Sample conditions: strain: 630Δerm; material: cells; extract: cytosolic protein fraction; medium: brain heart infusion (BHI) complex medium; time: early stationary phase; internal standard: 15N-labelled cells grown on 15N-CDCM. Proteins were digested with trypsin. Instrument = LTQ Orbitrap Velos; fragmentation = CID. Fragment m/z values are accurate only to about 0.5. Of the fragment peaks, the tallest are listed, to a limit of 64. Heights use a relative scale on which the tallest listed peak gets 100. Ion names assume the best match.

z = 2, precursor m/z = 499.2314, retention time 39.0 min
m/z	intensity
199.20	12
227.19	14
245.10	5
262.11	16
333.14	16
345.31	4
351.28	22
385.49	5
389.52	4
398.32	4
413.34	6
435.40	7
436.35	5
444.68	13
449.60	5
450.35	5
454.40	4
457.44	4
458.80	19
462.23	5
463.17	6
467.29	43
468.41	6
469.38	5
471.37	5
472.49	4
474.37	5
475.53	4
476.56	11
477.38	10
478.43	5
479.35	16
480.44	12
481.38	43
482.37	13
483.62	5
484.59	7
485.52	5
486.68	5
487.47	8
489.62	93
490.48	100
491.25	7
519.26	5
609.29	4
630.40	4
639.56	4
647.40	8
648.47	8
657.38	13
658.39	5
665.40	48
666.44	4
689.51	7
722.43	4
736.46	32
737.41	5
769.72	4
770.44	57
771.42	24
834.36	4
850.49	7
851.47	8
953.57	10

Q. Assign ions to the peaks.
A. 245.10 [b2-NH3] | 262.11 [b2] | 333.14 [b3] | 351.28 [y3] | 479.35 [y4] | 490.48 [parent-H2O++] | 519.26 [b4] | 630.40 [b5-NH3] | 648.47 [y5-NH3] | 665.40 [y5] | 666.44 [y5 iso1] | 736.46 [y6] | 737.41 [y6 iso1] | 834.36 [b7-NH3] | 850.49 [y7] | 851.47 [b7]

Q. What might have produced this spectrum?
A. M(ox)NAWQGFK [0.99]